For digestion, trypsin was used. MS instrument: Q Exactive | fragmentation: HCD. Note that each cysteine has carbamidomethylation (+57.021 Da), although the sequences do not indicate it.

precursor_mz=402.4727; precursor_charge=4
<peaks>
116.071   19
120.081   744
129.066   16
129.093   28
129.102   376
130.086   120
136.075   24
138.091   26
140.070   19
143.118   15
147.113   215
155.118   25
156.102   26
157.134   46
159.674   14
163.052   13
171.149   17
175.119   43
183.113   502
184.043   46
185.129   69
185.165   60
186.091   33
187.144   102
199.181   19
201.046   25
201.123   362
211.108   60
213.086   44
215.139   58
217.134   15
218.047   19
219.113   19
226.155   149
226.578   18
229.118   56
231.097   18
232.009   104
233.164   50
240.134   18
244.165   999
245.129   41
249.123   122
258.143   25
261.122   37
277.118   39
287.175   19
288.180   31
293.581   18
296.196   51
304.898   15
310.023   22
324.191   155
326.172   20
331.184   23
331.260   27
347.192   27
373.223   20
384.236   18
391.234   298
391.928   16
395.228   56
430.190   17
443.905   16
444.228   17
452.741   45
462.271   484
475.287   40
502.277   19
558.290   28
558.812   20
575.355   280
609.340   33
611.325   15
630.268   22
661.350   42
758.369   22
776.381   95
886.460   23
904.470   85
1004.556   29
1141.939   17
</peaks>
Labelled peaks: y1 +K (147.113), y3 +AE (347.192), y4 +K (475.287), y6 +GE (661.350), y6 2+ (331.184), y7 +D (776.381), y8 +K (904.470), y8 2+ (452.741), y10 2+ +LV (558.812), y11 2+ +T (609.340), b9 2+ (502.277), y1-H2O (129.102), y1-NH3 (130.086), y2-H2O (258.143), y7-H2O (758.369), y8-H2O (886.460), y8-NH3 2+ (444.228), b10-NH3 2+ (558.290), a2 (233.164), int. KDGE (430.190), immonium F (120.081)
Sequence: LFETLVKDGEKAEK (99%)
Mass error: +0.2 ppm
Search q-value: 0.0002
Neutral mass: 1605.862 Da
Residues whose order the peaks leave open: L1-E3, L5-V6, A12-E13